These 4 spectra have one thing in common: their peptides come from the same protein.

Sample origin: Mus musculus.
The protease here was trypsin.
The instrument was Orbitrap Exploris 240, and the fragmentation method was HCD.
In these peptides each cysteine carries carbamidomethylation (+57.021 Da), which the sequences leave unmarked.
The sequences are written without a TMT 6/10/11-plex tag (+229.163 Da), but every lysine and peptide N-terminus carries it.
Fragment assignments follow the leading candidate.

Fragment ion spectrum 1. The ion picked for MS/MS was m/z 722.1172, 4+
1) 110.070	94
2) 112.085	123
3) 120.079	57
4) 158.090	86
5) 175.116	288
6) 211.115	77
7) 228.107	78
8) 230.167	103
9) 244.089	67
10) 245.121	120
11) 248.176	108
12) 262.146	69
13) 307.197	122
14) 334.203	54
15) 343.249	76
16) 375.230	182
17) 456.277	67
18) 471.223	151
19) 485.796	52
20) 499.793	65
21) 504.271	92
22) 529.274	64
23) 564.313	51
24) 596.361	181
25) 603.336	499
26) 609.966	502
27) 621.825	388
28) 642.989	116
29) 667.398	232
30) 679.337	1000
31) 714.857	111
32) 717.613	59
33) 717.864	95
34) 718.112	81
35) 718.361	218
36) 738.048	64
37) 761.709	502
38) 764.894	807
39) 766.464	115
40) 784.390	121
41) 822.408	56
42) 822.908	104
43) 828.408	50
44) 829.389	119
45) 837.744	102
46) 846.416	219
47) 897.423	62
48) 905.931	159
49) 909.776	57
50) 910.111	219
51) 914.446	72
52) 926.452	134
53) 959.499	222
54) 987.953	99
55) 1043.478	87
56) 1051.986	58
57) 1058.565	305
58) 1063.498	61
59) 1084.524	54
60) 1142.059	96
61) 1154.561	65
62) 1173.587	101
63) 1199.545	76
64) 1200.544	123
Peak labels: R-NH3 immonium at 112.085, y1-NH3 at 158.090, y1 at 175.116, cleaved tag at 230.167, internal-QD at 244.089, y2-NH3 at 245.121, y2 at 262.146, b3++ at 307.197, b4-NH3++ at 334.203, b1 at 343.249, y3 at 375.230, b6++ at 456.277, internal-DARQ at 471.223, b7++ at 499.793, y4 at 504.271, b8++ at 564.313, b3-NH3 at 596.361, y5 at 603.336, b14+++ at 609.966, b9++ at 621.825, b15+++ at 642.989, b4-NH3 at 667.398, b10++ at 679.337, b11++ at 714.857, parent-H2O++++ at 717.613, parent-NH3++++ at 717.864, parent-NH3++++ iso1 at 718.112, y6 at 718.361, b18+++ at 761.709, y13++ at 764.894, b5-NH3 at 766.464, b12-NH3++ at 784.390, y14++ at 822.408, y14++ iso1 at 822.908, y7-H2O at 828.408, y7-NH3 at 829.389, b20+++ at 837.744, y7 at 846.416, b14-NH3++ at 905.931, b14++ at 914.446, y8 at 959.499, y17++ at 987.953, y18-NH3++ at 1043.478, y18++ at 1051.986, y9 at 1058.565, b18++ at 1142.059, y10 at 1173.587
Assignment: LNRAVQSEDDARQDVIQDVEISR
Match confidence: 99%

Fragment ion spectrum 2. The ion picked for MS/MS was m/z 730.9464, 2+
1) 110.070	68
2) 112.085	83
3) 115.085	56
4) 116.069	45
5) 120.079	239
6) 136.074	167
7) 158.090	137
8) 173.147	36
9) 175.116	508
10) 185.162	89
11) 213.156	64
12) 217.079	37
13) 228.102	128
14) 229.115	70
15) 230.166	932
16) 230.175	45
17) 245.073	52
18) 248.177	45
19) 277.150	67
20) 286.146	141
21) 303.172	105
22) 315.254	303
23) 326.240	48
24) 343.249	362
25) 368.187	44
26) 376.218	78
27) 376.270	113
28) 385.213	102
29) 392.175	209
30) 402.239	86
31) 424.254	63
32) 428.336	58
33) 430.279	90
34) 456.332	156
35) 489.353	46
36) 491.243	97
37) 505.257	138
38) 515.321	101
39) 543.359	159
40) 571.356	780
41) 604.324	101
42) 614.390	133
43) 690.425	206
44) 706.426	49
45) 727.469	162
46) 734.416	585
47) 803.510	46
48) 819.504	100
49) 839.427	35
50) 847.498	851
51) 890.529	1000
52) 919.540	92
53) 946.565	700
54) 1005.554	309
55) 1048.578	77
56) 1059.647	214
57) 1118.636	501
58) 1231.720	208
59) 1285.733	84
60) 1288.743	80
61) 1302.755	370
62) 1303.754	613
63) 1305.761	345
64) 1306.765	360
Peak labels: R-NH3 immonium at 112.085, Y immonium at 136.074, y1-NH3 at 158.090, y1 at 175.116, internal-LV-CO at 185.162, internal-LV at 213.156, internal-LD at 229.115, cleaved tag at 230.166, internal-YL at 277.150, y3-NH3 at 286.146, y3 at 303.172, a1 at 315.254, internal-LVI at 326.240, b1 at 343.249, internal-YLV at 376.218, y4-NH3 at 385.213, internal-LDY at 392.175, y4 at 402.239, a2 at 428.336, b2 at 456.332, internal-DYLV at 491.243, internal-LDYL at 505.257, y5 at 515.321, a3 at 543.359, b3 at 571.356, y6 at 614.390, a4 at 706.426, y7 at 727.469, b4 at 734.416, a5 at 819.504, b5 at 847.498, y8 at 890.529, b6 at 946.565, y9 at 1005.554, b7 at 1059.647, y10 at 1118.636
Assignment: LLDYLVIVGAR
Match confidence: 99%

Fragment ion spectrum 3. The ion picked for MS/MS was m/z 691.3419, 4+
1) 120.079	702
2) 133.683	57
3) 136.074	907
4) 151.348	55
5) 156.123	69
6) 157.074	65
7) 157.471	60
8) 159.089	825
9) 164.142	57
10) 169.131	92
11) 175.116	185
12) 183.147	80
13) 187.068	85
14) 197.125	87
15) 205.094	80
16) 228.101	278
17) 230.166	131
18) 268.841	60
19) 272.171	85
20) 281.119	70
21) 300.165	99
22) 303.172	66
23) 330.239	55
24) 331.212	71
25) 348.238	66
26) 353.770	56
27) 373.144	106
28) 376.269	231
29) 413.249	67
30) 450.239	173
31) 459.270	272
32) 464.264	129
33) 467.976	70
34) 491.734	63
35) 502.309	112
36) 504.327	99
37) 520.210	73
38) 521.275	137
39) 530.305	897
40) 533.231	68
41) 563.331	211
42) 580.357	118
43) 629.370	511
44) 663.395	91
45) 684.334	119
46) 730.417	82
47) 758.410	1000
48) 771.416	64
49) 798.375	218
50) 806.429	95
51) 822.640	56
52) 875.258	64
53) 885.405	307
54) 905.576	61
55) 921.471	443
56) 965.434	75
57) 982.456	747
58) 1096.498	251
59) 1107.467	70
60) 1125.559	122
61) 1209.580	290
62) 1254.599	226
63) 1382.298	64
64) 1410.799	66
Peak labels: F immonium at 120.079, Y immonium at 136.074, W immonium at 159.089, y1 at 175.116, internal-GE at 187.068, internal-FG at 205.094, cleaved tag at 230.166, internal-WI-CO at 272.171, internal-WI at 300.165, y2 at 303.172, b1 at 331.212, internal-GEW at 373.144, internal-WIL at 413.249, y3 at 450.239, b2 at 459.270, y8++ at 491.734, a3 at 502.309, internal-FGEW at 520.210, y4 at 521.275, b3 at 530.305, b4 at 629.370, y5 at 684.334, a5 at 730.417, b5 at 758.410, y6 at 798.375, y7 at 885.405, b6 at 921.471, y8-NH3 at 965.434, y8 at 982.456, y9 at 1096.498, b8 at 1125.559, y10 at 1209.580, b9 at 1254.599
Assignment: TQAVEYFGEWILNPSNYAFQR
Match confidence: 99%

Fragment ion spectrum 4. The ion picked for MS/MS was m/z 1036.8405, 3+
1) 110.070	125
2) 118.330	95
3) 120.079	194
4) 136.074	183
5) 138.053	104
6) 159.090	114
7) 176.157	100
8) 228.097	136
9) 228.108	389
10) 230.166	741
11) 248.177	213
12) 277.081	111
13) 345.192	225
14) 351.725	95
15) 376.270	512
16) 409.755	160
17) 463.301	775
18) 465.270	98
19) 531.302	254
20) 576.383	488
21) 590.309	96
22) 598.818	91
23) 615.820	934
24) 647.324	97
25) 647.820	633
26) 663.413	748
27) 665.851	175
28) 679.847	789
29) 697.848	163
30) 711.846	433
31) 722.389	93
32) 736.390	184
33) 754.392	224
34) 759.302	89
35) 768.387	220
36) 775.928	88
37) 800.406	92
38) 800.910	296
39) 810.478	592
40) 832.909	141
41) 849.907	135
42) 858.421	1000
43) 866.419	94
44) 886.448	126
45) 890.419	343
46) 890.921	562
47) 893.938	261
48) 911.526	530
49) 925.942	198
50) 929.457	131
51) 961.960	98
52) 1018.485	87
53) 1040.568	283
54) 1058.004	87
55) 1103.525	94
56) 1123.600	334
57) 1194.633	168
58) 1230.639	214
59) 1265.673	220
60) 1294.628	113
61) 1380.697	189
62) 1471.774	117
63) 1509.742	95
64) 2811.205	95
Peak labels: F immonium at 120.079, W immonium at 159.090, cleaved tag at 230.166, b1 at 345.192, b2++ at 351.725, y1 at 376.270, y2 at 463.301, y3 at 576.383, b6++ at 590.309, b7++ at 647.820, y4 at 663.413, b8++ at 711.846, b9++ at 768.387, y5 at 810.478, b10++ at 832.909, b11++ at 890.419, b11++ iso1 at 890.921, y6 at 911.526, b12++ at 925.942, y7 at 1040.568, y8-CH4SO at 1123.600, y9-CH4SO at 1194.633, b7-CH4SO at 1230.639, y10-CH4SO at 1265.673, b7 at 1294.628, y11-CH4SO at 1380.697, b9-CH4SO at 1471.774, y12-CH4SO at 1509.742
Assignment: DKGSM[Oxidation]WDQLEDAAM[Oxidation]ETFSLSK
Match confidence: 99%

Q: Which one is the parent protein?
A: MAP kinase-activating death domain protein (Madd, Q80U28).